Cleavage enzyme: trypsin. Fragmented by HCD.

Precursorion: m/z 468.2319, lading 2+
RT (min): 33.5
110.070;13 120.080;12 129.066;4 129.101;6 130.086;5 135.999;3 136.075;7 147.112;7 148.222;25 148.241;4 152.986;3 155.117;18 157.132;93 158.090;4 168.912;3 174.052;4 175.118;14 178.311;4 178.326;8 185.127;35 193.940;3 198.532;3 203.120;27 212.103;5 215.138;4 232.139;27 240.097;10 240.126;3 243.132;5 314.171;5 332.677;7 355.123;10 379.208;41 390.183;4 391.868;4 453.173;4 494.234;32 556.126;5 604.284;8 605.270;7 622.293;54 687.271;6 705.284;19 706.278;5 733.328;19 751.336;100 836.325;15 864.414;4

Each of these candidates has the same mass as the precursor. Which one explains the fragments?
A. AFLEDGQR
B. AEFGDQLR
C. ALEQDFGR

The answer is C.

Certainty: 0.99
Identified fragments:
175.118	y1
232.139	y2
379.208	y3
494.234	y4
622.293	y5
751.336	y6
864.414	y7
185.127	b2
314.171	b3
158.090	y1-NH3
604.284	y5-H2O
605.270	y5-NH3
733.328	y6-H2O
157.132	a2
215.138	int. LE-CO
243.132	int. LE
120.080	imm(F)